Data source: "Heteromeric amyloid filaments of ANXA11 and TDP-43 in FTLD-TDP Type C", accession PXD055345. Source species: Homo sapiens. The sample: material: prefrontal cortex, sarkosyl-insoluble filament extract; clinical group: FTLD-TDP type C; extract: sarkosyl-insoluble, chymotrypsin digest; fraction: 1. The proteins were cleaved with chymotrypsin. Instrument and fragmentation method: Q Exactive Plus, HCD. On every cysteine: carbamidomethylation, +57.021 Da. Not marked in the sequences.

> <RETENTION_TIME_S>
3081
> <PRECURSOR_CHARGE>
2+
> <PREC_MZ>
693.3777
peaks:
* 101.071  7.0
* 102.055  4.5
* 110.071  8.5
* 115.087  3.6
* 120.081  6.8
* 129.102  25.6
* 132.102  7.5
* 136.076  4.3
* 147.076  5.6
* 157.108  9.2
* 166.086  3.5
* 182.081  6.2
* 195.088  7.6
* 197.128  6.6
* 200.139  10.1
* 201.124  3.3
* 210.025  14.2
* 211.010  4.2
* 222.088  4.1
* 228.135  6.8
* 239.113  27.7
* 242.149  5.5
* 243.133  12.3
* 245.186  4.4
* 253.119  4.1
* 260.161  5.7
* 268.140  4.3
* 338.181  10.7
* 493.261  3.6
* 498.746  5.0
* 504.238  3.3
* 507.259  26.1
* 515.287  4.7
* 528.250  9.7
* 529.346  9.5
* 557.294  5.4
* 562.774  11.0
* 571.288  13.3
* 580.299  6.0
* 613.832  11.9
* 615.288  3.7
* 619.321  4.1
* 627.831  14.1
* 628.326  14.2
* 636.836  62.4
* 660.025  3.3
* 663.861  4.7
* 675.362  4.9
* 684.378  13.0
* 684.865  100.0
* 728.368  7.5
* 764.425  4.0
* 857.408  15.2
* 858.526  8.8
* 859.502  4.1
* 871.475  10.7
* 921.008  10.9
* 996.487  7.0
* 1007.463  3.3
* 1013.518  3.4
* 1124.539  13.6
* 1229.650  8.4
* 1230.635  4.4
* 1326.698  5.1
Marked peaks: y1 132.102 | y2 245.186 | y4 529.346 | y11 1229.650 | b5 528.250 | b6 615.288 | b7 728.368 | b8 857.408 | b9 1013.518 | b9^2 507.259 | b10^2 571.288 | b11^2 627.831 | b3-17 268.140 | b9-17 996.487 | b9-17^2 498.746 | b10-17 1124.539 | b10-17^2 562.774 | b11-17^2 619.321 | p-18^2 684.378 | p-17^2 684.865 | internal SL 201.124 | internal QI 242.149 | internal LE 243.133 | imm(Q) 101.071 | imm(E) 102.055
Top candidate: RGANESLERQIL
How sure: 0.99
Modified residues: none | Matched intensity: 47% | From protein: Alpha-internexin (INA, Q16352) | Taxon: Homo sapiens | Measured neutral mass: 1384.741 Da